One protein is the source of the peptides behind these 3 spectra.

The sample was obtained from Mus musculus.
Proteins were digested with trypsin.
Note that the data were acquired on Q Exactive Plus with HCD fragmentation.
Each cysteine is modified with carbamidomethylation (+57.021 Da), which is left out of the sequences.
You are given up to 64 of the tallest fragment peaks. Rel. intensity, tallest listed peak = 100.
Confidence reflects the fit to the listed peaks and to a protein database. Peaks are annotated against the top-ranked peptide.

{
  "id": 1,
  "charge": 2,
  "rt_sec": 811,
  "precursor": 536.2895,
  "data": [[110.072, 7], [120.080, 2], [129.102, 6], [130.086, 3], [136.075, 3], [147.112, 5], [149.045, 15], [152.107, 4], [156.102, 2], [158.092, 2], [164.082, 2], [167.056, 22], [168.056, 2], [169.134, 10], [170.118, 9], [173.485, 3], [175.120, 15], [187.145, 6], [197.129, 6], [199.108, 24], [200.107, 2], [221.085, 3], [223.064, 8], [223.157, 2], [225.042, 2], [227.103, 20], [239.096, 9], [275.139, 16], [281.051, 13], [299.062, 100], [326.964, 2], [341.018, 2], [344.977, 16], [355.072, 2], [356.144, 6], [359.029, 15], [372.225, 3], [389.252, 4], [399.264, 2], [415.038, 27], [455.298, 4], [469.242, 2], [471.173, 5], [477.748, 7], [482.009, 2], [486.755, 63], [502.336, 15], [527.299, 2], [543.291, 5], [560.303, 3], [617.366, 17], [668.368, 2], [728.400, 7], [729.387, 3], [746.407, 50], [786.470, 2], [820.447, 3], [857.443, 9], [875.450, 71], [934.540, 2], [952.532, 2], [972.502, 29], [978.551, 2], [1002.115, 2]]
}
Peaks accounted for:
| m/z | ion |
|---|---|
| 875.450 | y6 |
| 486.755 | y7++ |
| 746.407 | y5 |
| 972.502 | y7 |
| 199.108 | internal-PE-CO |
| 227.103 | internal-PE |
| 617.366 | y4 |
| 502.336 | y3 |
| 175.120 | y1 |
| 169.134 | a2 |
| 857.443 | y6-H2O |
| 477.748 | y7-H2O++ |
| 728.400 | y5-H2O |
| 197.129 | b2 |
| 356.144 | internal-PEE |
| 471.173 | internal-PEED |
| 389.252 | y2 |
| 729.387 | y5-NH3 |
| 372.225 | y2-NH3 |
| 158.092 | y1-NH3 |
First choice: VPEEDLK(hib)R
Est. probability: 90%

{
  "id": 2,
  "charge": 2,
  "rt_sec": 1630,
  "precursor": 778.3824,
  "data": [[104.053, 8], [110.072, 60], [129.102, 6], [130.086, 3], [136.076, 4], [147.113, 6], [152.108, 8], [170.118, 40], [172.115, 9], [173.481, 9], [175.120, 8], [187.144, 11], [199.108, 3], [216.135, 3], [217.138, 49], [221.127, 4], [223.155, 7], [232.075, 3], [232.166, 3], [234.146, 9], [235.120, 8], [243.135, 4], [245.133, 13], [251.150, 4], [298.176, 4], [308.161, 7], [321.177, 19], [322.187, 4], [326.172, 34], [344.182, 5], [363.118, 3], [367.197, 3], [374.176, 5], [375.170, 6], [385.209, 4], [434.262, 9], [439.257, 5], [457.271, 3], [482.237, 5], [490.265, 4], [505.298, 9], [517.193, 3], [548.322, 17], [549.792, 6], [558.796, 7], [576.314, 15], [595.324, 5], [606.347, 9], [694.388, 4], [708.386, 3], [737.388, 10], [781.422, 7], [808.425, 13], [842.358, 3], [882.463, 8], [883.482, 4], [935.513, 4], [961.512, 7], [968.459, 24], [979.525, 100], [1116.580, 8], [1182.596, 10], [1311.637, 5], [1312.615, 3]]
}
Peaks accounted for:
| m/z | ion |
|---|---|
| 217.138 | a2 |
| 968.459 | y9 |
| 321.177 | y3 |
| 245.133 | b2 |
| 808.425 | y8 |
| 737.388 | y7 |
| 1182.596 | y10 |
| 505.298 | y5 |
| 606.347 | y6 |
| 234.146 | y2 |
| 434.262 | y4 |
| 104.053 | imm(M) |
| 129.102 | y1-H2O |
| 147.113 | y1 |
| 375.170 | internal-AMTA |
| 374.176 | b3 |
| 1311.637 | y11 |
| 130.086 | y1-NH3 |
| 363.118 | internal-CAM |
| 216.135 | y2-H2O |
First choice: MLEK(hib)CAMTALSSK
Est. probability: 90%

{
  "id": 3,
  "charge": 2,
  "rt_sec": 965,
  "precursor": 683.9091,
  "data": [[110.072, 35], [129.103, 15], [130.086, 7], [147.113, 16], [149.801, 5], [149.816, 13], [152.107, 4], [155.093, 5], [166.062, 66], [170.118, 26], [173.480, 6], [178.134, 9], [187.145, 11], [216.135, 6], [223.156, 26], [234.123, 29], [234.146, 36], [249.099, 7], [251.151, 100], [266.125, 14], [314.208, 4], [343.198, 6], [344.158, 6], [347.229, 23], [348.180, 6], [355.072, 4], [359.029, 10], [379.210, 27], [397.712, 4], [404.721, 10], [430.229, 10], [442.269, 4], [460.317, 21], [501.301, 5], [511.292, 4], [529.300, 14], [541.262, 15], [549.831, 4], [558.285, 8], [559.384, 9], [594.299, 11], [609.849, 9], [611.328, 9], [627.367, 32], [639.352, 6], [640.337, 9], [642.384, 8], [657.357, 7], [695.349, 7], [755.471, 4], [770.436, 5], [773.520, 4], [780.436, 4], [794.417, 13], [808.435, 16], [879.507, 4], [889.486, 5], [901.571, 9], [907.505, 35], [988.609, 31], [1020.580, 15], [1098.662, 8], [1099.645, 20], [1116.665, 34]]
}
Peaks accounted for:
| m/z | ion |
|---|---|
| 251.151 | b2 |
| 234.146 | y2 |
| 110.072 | imm(H) |
| 907.505 | b8 |
| 1116.665 | y10 |
| 627.367 | y11++ |
| 988.609 | y9 |
| 379.210 | b3 |
| 223.156 | a2 |
| 347.229 | y3 |
| 460.317 | y4 |
| 1099.645 | y10-NH3 |
| 808.435 | b7 |
| 147.113 | y1 |
| 129.103 | y1-H2O |
| 1020.580 | b9 |
| 266.125 | internal-HQ |
| 594.299 | b6 |
| 430.229 | internal-SGAK(hib) |
| 404.721 | b7++ |
| 901.571 | y8 |
| 559.384 | y5 |
| 1098.662 | y10-H2O |
| 130.086 | y1-NH3 |
| 216.135 | y2-H2O |
| 343.198 | internal-GAK(hib) |
| 344.158 | internal-QSGA |
| 889.486 | b8-H2O |
| 780.436 | a7 |
| 314.208 | internal-K(hib)V |
| 549.831 | y10-H2O++ |
| 442.269 | internal-GAK(hib)V |
| 879.507 | a8 |
| 773.520 | y6 |
First choice: IHQSGAK(hib)VILSK
Est. probability: 90%

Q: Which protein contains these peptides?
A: T-complex protein 1 subunit eta (Cct7, P80313).

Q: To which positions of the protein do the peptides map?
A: MLEKCAMTALSSK (154-166), IHQSGAKVILSK (281-292), VPEEDLKR (314-321).

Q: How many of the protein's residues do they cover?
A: Coverage by residue: 33 of 544 (6%).